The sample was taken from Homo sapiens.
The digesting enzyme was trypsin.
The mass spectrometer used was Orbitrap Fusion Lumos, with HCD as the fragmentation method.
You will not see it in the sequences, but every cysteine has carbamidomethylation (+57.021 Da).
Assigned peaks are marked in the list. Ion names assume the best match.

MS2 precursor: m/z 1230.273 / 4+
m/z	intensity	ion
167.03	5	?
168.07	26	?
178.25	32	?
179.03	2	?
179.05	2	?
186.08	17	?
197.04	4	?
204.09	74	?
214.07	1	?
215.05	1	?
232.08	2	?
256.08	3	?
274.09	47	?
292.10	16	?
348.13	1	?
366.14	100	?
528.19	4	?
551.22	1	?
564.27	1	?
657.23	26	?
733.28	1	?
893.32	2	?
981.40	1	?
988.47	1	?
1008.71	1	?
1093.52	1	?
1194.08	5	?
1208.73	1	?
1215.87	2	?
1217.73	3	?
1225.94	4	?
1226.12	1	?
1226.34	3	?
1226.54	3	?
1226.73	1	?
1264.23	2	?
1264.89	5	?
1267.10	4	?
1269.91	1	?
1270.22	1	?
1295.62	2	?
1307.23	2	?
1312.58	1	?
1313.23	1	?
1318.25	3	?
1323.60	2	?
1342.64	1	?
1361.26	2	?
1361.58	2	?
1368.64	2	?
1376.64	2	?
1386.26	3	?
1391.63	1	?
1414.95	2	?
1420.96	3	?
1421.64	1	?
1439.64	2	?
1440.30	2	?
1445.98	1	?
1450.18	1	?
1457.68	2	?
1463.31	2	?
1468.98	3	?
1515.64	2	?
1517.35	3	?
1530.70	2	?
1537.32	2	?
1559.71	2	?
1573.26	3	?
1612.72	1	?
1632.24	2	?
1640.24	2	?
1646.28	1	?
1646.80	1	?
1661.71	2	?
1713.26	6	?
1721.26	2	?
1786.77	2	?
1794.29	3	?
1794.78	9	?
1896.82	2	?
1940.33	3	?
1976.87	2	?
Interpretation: unknown
Neutral mass: 4917.063 Da